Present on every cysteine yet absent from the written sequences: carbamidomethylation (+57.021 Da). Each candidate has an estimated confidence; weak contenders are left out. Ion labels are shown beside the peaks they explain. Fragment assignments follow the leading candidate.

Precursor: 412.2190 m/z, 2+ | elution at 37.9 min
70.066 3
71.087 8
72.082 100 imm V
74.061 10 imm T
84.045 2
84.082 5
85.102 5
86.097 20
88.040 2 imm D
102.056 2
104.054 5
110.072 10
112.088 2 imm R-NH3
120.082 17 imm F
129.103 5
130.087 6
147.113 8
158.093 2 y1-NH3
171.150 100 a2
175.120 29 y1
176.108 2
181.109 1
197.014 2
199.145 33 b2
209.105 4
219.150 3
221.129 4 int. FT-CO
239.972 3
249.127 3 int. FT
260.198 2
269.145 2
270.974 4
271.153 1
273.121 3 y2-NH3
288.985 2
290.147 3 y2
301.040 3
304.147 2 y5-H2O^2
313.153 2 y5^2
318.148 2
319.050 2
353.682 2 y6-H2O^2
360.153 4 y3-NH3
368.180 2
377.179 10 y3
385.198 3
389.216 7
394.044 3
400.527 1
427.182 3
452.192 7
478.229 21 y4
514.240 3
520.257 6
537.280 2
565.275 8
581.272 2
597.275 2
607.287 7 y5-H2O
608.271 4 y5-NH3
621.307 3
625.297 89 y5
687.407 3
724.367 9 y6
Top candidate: VVFTSDR - high, 99%
Modified residues: none; Molecular formula: C36H58N10O12; Monoisotopic mass: 822.4236 Da; Precursor mass error: -0.1 ppm; Matched intensity: 73%; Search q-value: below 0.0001; Precursor neutral mass: 822.423 Da; Stretches of unproven order: none

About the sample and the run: Digestion enzyme: trypsin. The peptides were measured on Q Exactive.